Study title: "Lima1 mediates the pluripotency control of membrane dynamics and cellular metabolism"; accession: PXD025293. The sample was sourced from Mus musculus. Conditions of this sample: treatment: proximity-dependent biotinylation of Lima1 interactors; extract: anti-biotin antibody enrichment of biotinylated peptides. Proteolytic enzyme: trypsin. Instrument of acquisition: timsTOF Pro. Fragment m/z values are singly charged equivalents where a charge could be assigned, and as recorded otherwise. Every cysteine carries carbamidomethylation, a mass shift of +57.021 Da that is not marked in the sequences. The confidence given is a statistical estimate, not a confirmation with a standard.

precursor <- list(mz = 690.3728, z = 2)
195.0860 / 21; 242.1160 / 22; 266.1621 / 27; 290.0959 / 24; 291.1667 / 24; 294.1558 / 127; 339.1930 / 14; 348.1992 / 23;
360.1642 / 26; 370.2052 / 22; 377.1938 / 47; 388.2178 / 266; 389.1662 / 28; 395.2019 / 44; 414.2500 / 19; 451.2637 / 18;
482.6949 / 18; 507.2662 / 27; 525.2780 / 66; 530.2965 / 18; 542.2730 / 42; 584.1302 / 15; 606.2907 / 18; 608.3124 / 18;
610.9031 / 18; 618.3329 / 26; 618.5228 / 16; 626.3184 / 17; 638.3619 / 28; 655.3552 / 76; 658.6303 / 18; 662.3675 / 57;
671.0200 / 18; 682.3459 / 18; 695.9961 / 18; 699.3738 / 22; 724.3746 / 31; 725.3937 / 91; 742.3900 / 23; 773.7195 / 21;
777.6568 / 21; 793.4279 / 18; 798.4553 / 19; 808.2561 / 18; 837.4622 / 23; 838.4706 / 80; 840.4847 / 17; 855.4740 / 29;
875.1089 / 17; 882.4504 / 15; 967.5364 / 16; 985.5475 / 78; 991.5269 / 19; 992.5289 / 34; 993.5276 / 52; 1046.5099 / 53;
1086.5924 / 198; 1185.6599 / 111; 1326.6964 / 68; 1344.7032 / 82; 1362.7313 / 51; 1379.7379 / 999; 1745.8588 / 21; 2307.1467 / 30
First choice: GHVTFLSIHPSGK
Reliability: 0.99
Other possibilities: none found
Mods: none | Formula: C63H98N18O17 | Explained intensity: 72% | Bonds covered: 9 of 12 | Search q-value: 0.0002 | Protein: p21-activated protein kinase-interacting protein 1 (Pak1ip1, Q9DCE5) | Residues: 124-136 | Species: Mus musculus | Neutral mass: 1378.731 Da | Order taken from the database: G1-H2, S11-K13
Explained peaks: b2 (195.0860) | a3 (266.1621) | y3 (291.1667) | b3 (294.1558) | y4-H2O (370.2052) | b4-H2O (377.1938) | y4 (388.2178) | b4 (395.2019) | internal LSIH (451.2637) | y5-H2O (507.2662) | y5 (525.2780) | b5 (542.2730) | b12-H2O++ (608.3124) | y6 (638.3619) | b6 (655.3552) | b7-H2O (724.3746) | y7 (725.3937) | b7 (742.3900) | b8-H2O (837.4622) | y8 (838.4706) | b8 (855.4740) | y9-H2O (967.5364) | y9 (985.5475) | b9 (992.5289) | y10 (1086.5924) | y11 (1185.6599) | p (1379.7379)